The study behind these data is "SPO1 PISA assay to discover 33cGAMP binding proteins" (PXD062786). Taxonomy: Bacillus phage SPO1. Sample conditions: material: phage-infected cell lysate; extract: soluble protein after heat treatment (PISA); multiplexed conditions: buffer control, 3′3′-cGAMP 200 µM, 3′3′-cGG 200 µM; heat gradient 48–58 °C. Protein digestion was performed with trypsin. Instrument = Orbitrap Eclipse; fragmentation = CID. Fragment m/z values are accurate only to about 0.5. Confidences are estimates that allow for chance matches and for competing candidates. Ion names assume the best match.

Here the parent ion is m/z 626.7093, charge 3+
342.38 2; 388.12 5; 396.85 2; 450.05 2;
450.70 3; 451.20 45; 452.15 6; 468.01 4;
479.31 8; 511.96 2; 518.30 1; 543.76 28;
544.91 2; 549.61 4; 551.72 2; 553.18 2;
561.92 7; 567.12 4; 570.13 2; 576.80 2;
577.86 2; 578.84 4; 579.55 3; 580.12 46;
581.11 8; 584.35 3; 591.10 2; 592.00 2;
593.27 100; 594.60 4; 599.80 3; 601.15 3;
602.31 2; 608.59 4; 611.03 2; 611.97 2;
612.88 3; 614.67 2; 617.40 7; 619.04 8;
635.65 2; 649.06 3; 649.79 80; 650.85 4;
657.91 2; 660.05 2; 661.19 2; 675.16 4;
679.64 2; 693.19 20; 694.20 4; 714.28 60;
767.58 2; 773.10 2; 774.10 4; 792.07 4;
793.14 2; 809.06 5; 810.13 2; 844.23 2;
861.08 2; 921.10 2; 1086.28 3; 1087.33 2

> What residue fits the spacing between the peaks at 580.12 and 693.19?
The gap amounts to 113.07; the matching residue is leucine or isoleucine (L/I) at residue mass 113.08.

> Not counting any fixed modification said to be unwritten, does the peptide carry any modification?
The answer is yes: a TMTpro tag on the N-terminus and a TMTpro tag on K11.

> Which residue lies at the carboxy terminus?
K = lysine.

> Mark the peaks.
451.20  y1 +K(+304.21)
580.12  y2 +E
693.19  y3 +L
619.04  b3 +(+304.21)-QSV
844.23  b5 +PQ
479.31  b6++ +L
1086.28  b7 +E
543.76  b7++
593.27  b8++ +V
649.79  b9++ +L
714.28  b10++ +E
675.16  y3-H2O
601.15  b3-H2O
591.10  a3
452.15  y1 isotope
581.11  y2 isotope
694.20  y3 isotope
1087.33  b7 isotope

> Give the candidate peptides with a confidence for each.
(+304.21)-QSVPQLEVLEK(+304.21)
Match confidence: 99%

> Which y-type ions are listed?
y1, y2 and y3.